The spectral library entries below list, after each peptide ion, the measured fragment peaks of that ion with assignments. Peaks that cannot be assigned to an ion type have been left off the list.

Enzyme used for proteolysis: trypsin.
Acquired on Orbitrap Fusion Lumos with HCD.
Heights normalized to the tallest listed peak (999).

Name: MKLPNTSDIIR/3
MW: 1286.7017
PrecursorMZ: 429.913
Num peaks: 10
175.120 718 y1
271.177 278 y2-NH3
288.205 531 y2
325.190 219 int(LPN)
373.230 254 b3
401.291 679 y3
516.318 999 y4
603.349 756 y5
704.404 262 y6
818.447 243 y7
Match confidence: 99%

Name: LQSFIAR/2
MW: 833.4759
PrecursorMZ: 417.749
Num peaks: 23
120.082 156 imm(F)
158.094 42 y1-NH3
175.120 221 y1
207.115 56 int(SF-CO)
225.125 90 b2-NH3
229.132 96 y2-NH3
233.166 94 int(FI-CO)
235.110 113 int(SF)
242.152 99 b2
246.158 119 y2
261.162 33 int(FI)
342.216 56 y3-NH3
348.193 58 int(SFI)
352.201 116 y6-H2O++
359.243 84 y3
363.169 28 int(QSF)
506.312 140 y4
575.335 28 y5-H2O
576.317 22 y5-NH3
593.346 999 y5
703.399 71 y6-H2O
704.380 250 y6-NH3
721.407 201 y6
Match confidence: 99%

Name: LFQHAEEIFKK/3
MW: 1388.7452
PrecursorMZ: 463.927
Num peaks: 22
120.082 907 imm(F)
129.104 999 y1-H2O
130.088 222 y1-NH3
147.114 399 y1
209.106 131 int(HA)
233.167 567 a2
275.210 275 y2
276.137 123 int(FQ)
276.173 330 int(FK)
413.197 241 int(FQH)
422.280 319 y3
467.193 172 int(HAEE)
501.279 689 y8++
535.365 163 y4
556.304 344 y9-H2O++
556.798 431 y9-NH3++
638.845 413 y10++
793.454 245 y6
837.402 120 b7-H2O
855.413 399 b7
864.490 536 y7
1001.552 442 y8
Match confidence: 99%

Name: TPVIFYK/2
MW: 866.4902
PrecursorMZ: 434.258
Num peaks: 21
120.082 966 imm(F)
129.103 519 y1-H2O
130.087 327 y1-NH3
136.077 306 imm(Y)
147.114 669 y1
169.135 610 int(PV-CO)
171.114 354 a2
185.166 131 int(VI-CO)
197.130 465 int(PV)
199.109 197 b2
213.162 205 int(VI)
233.167 999 int(IF-CO)
261.162 566 int(IF)
310.177 771 y2
310.215 251 int(PVI)
360.232 149 int(VIF)
383.731 542 y6++
457.243 554 y3
570.333 840 y4
669.404 622 y5
766.456 222 y6
Match confidence: 99%

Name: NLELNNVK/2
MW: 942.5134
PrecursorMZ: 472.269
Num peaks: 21
129.103 177 y1-H2O
130.088 140 y1-NH3
147.114 193 y1
200.141 999 a2
211.110 117 b2-NH3
215.141 90 int(LE-CO)
228.136 235 b2
229.096 125 int(NN)
243.136 62 int(LE)
246.184 94 y2
328.165 65 int(NNV)
339.170 62 b3-H2O
342.180 108 int(LNN)
357.179 120 b3
360.228 129 y3
474.271 241 y4
587.358 573 y5
698.392 304 y6-H2O
699.376 73 y6-NH3
716.401 735 y6
829.491 52 y7
Match confidence: 99%

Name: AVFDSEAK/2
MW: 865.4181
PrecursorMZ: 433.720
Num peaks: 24
120.082 266 imm(F)
129.103 149 y1-H2O
130.086 51 y1-NH3
143.119 999 a2
147.114 113 y1
171.114 176 b2
200.140 40 y2-H2O
201.124 19 y2-NH3
217.082 63 int(SE)
218.152 327 y2
235.109 56 int(FD-CO)
263.104 139 int(FD)
288.122 86 int(SEA)
329.185 62 y3-H2O
347.196 46 y3
350.136 80 int(FDS)
403.151 72 int(DSEA)
416.218 23 y4-H2O
479.181 87 int(FDSE)
531.244 23 y5-H2O
549.257 305 y5
678.317 48 y6-H2O
696.327 786 y6
795.394 26 y7
Match confidence: 99%